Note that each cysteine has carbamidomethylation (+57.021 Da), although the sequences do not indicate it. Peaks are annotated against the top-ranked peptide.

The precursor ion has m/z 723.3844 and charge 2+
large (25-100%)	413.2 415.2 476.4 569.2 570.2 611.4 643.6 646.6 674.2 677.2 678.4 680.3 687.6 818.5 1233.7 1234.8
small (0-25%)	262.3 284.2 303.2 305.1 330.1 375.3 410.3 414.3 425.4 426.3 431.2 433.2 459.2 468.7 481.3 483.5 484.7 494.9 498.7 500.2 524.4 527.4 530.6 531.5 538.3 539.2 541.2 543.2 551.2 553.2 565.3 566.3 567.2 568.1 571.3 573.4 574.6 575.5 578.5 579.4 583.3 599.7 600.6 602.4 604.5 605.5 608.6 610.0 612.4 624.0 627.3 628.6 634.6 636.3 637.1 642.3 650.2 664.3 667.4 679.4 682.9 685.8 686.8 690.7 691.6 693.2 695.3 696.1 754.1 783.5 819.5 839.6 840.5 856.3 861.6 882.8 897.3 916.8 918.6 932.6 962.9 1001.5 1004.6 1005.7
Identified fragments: 262.3: y2 +DK, 375.3: y3 +L, 476.4: y4 +T, 575.5: y5 +V, 646.6: y6 +A, 818.5: y8 +TA, 1004.6: y9 +W, 1233.7: y11 +DN, 611.4: b5-NH3, 783.5: b7-NH3, 612.4: b5-NH3 iso1, 819.5: y8 iso1, 1234.8: y11 iso1
Peptide: LVDNWTAAVTLDK - 99%
Modified residues: none; Calculated mass: 1444.7562 Da; Explained intensity: 21%; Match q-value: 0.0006; Residues the ladder does not order: L1-V2, D3-N4, T6-A7, D12-K13

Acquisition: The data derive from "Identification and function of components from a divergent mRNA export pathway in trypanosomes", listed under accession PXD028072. The sample comes from Trypanosoma cruzi Dm28c. Sample conditions: strain: Dm28c; treatment: pull-down bait TceIF4AIII. The peptides come from proteins digested with trypsin. Acquired on LTQ Orbitrap XL ETD. Expect fragment mass errors of up to 0.5 m/z.